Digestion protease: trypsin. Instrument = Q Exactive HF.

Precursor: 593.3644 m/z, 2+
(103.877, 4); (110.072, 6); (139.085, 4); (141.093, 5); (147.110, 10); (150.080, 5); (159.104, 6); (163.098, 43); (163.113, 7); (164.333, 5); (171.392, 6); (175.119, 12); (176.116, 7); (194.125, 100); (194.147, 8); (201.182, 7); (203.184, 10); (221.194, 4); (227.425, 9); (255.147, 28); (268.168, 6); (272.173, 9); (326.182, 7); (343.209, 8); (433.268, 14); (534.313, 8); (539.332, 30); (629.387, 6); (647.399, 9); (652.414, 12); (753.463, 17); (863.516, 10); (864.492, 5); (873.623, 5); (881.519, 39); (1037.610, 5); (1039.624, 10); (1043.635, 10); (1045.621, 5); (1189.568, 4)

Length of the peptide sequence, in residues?
A total of 8 residues.

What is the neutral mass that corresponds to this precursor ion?
Mass (neutral) 1184.714 Da, computed as (m/z − 1.00728) × 2.

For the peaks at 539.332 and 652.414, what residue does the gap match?
Peak-to-peak difference 113.082; matches leucine or isoleucine (L/I), residue mass 113.084.

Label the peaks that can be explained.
{"y1": 175.119, "y2-NH3": 255.147, "internal PVA": 268.168, "y2": 272.173, "y3-NH3": 326.182, "y3": 343.209, "b1": 433.268, "b2": 534.313, "y5": 539.332, "b3-H2O": 629.387, "b3": 647.399, "y6": 652.414, "y7": 753.463}

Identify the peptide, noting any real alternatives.
(+304.21)-QTLPVAPR
Reliability: 99%

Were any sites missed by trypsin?
No missed sites.